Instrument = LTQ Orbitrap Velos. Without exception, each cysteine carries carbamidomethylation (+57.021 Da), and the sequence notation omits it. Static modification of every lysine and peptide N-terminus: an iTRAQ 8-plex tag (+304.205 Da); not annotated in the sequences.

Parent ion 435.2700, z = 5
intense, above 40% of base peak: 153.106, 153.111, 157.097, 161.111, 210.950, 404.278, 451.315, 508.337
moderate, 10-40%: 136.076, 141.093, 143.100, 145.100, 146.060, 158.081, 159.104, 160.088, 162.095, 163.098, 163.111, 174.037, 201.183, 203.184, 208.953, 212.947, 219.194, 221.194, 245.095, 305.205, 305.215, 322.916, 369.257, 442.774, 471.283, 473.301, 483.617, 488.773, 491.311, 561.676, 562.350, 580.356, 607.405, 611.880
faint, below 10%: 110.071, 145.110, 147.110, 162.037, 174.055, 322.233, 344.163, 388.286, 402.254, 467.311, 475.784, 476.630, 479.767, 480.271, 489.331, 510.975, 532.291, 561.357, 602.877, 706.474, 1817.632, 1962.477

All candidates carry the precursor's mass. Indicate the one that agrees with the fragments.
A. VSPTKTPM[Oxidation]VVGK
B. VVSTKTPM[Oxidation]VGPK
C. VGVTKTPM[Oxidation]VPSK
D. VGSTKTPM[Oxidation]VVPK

A, peptide VSPTKTPM[Oxidation]VVGK.

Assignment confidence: 90%
Competing matches: VSPTKTP[Oxidation]MVVGK 10%
Interpreted peaks (first sequence):
y2 508.337
y1 451.315
b1 404.278
b2 491.311
whole tag 305.215
y3 607.405
b6^2 611.880
b2-H2O 473.301
internal-PM[Oxidation]V 344.163
b5^2 561.357
y4 706.474
y6^2 475.784
b6-H2O^2 602.877